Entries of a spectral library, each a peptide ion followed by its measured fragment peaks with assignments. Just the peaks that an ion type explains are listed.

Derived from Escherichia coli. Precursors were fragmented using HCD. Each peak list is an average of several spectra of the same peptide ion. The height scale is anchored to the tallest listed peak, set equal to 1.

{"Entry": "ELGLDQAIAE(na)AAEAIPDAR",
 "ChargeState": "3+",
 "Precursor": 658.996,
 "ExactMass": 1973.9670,
 "Mz": [101.071, 102.055, 112.087, 158.093, 175.119, 183.150, 187.072, 211.145, 213.088, 215.139, 225.124, 229.622, 243.134, 246.156, 284.126, 300.153, 343.162, 399.224, 441.213, 458.237, 571.324, 642.362, 724.356, 771.400, 842.444, 866.932, 913.474, 1044.501, 1062.517],
 "abundance": [0.08, 0.19, 0.06, 0.07, 0.42, 0.06, 0.05, 0.07, 0.08, 0.41, 0.10, 0.06, 0.08, 1.00, 0.06, 0.18, 0.05, 0.33, 0.12, 0.41, 0.10, 0.22, 0.05, 0.14, 0.09, 0.17, 0.05, 0.08, 0.09],
 "annotation": ["imm. Q", "a1", "imm. R-17", "y1-17", "y1", "int(IP-28)", "int(DA)", "int(IP)", "int(PD)", "a2", "b2-18", "y4^2", "b2", "y2", "int(PDA)", "b3", "int(AAEA)", "int(LGLD)", "y4-17", "y4", "y5", "y6", "y14^2", "y7", "y8", "y17^2", "y9", "b10-18", "b10"]}
Est. probability: 0.99

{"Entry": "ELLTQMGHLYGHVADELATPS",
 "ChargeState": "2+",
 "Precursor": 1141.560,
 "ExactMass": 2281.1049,
 "Mz": [101.071, 102.055, 110.071, 136.076, 143.118, 167.093, 171.113, 173.092, 185.092, 185.129, 187.071, 195.089, 199.108, 203.103, 212.104, 215.139, 225.123, 230.113, 243.134, 245.077, 286.141, 294.157, 304.151, 316.114, 325.188, 326.130, 338.208, 343.197, 356.219, 357.178, 423.202, 439.257, 457.269, 567.316, 681.836, 690.838, 740.378, 756.371, 824.405, 833.404, 882.451, 892.441, 893.433, 897.935, 910.448, 1023.525, 1186.607, 1225.615, 1243.617, 1380.683],
 "abundance": [0.06, 0.08, 0.76, 0.11, 0.10, 0.10, 0.16, 0.06, 0.05, 0.06, 0.07, 0.14, 0.12, 1.00, 0.11, 0.81, 0.12, 0.17, 0.78, 0.13, 0.13, 0.08, 0.18, 0.10, 0.06, 0.05, 0.11, 0.06, 0.15, 0.07, 0.06, 0.16, 0.10, 0.07, 0.10, 0.18, 0.09, 0.07, 0.10, 0.18, 0.13, 0.08, 0.08, 0.12, 0.21, 0.14, 0.13, 0.06, 0.15, 0.09],
 "annotation": ["imm. Q", "a1", "imm. H", "imm. Y", "int(VA-28)", "int(GH-28)", "int(VA)", "int(AT)", "y2-18", "int(LA)", "int(AD)", "int(GH)", "int(TP)", "y2", "int(TQ-18)", "a2", "b2-18", "int(TQ)", "b2", "int(DE)", "y3-18", "int(GHV)", "y3", "int(ADE)", "int(LTQ-18)", "int(MGH)", "b3-18", "int(LTQ)", "b3", "y4-18", "int(HVAD)", "b4-18", "b4", "b5-18", "b12-18^2", "b12^2", "b13^2", "b7-17", "b15-18^2", "b15^2", "a8", "b8-18", "b8-17", "b16^2", "b8", "b9", "b10", "b11-18", "b11", "b12"]}
Est. probability: 0.99

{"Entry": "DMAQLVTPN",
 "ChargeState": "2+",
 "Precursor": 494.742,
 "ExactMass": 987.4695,
 "Mz": [133.061, 171.113, 173.128, 183.112, 185.165, 199.108, 200.103, 201.124, 203.085, 212.103, 213.087, 213.161, 214.155, 219.080, 229.064, 230.114, 242.150, 247.075, 313.151, 313.186, 314.134, 314.206, 318.112, 331.163, 341.220, 446.172, 559.254],
 "abundance": [0.16, 0.13, 0.05, 0.03, 0.03, 0.12, 0.15, 0.08, 0.02, 0.02, 0.22, 0.02, 0.03, 0.36, 0.03, 1.00, 0.05, 0.32, 0.02, 0.08, 0.02, 0.02, 0.13, 0.26, 0.03, 0.12, 0.08],
 "annotation": ["y1", "int(TP-28)", "int(VT-28)", "int(VT-18)", "int(LV-28)", "int(TP)", "int(AQ)", "int(VT)", "int(MA)", "y2-18", "y2-17", "int(LV)", "int(QL-28)", "a2", "b2-18", "y2", "int(QL)", "b2", "y3-18", "int(AQL)", "y3-17", "int(LVT)", "b3", "y3", "int(QLV)", "b4", "b5"]}
Est. probability: 0.99